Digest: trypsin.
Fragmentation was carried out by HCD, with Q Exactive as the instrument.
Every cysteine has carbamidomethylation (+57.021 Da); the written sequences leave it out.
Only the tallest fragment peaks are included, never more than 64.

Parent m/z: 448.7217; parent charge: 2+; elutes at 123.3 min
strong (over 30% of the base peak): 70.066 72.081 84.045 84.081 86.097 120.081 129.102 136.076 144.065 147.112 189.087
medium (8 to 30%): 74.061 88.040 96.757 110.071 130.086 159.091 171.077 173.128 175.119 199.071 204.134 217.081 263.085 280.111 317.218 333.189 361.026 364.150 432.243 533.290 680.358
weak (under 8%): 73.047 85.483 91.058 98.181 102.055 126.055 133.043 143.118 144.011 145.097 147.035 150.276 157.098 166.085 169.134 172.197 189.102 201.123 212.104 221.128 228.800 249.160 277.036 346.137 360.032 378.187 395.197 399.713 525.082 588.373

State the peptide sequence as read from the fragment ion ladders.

The 2+ precursor ion, m/z 448.7217, has neutral mass 895.429 Da.

y series, read from the C-terminus, beginning at water plus a proton (19.018):
y1 147.112: +128.094 = K
y2 204.134: +57.022 = G
y3 317.218: +113.084 = L/I
y4 432.243: +115.025 = D
y5 533.290: +101.047 = T
y6 680.358: +147.068 = F
End of the y ladder to MH+: 216.08 = possibly D + T, or E + S (order not shown)

b-ion series, N-terminus onward, starting at 1.007 (a proton):
b2 217.081: +216.074 = possibly D + T, or E + S (order not shown)
b3 364.150: +147.069 = F

What the steps support is [gap 216.074]FTDLGK; they leave the rest open. Any L could be I.

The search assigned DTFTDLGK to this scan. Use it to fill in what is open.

The gap of 216.074 is DT, calculated 216.075.
Total: 895.429 Da calculated, 895.429 Da from the precursor.

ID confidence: 99%
Assigned peaks:
- 86.097: imm L/I
- 120.081: imm F
- 189.087: a2
- 129.102: y1-H2O
- 84.081: imm K-NH3
- 147.112: y1
- 533.290: y5
- 204.134: y2
- 130.086: y1-NH3
- 317.218: y3
- 217.081: b2
- 74.061: imm T
- 432.243: y4
- 364.150: b3
- 88.040: a1
- 680.358: y6
- 199.071: b2-H2O
- 346.137: b3-H2O